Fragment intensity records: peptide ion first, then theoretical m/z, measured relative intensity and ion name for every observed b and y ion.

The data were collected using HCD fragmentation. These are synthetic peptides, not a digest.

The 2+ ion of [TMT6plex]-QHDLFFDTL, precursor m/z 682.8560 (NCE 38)
-----
132.1019 (435) "y1"
233.1496 (1594) "y2"
358.2288 (1594) "b1"
362.2030 (10000) "b4++"
435.7372 (2029) "b5++"
495.2877 (1305) "b2"
509.2714 (290) "b6++"
566.7849 (1305) "b7++"
610.3146 (6522) "b3"
723.3987 (3623) "b4"
870.4671 (2029) "b5"
1017.5355 (290) "b6"
1132.5625 (435) "b7"
-----

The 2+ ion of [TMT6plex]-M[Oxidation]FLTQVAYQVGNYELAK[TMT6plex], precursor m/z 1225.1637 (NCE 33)
-----
376.2757 (10000) "y1"
377.2056 (1700) "b1"
447.3128 (4600) "y2"
524.2740 (1100) "b2"
560.3969 (3301) "y3"
637.3581 (2300) "b3"
689.4395 (3000) "y4"
738.4058 (900) "b4"
852.5028 (1801) "y5"
866.4644 (3101) "b5"
965.5328 (3101) "b6"
966.5458 (2800) "y6"
1023.5672 (7300) "y7"
1036.5698 (2400) "b7"
1122.6356 (3401) "y8"
1199.6332 (1400) "b8"
1250.6942 (2400) "y9"
1413.7576 (2200) "y10"
1484.7947 (3101) "y11"
1583.8630 (1400) "y12"
-----

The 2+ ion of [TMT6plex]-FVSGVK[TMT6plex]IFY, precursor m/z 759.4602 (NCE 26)
-----
329.1496 (200) "y2"
377.2386 (3201) "b1"
476.3070 (3101) "b2"
538.8470 (3101) "b6++"
563.3391 (1200) "b3"
595.3891 (7900) "b7++"
620.3605 (600) "b4"
668.9233 (10000) "b8++"
719.4290 (1400) "b5"
799.4915 (1400) "y4"
898.5599 (300) "y5"
955.5814 (1400) "y6"
1042.6134 (2800) "y7"
1141.6819 (2200) "y8"
-----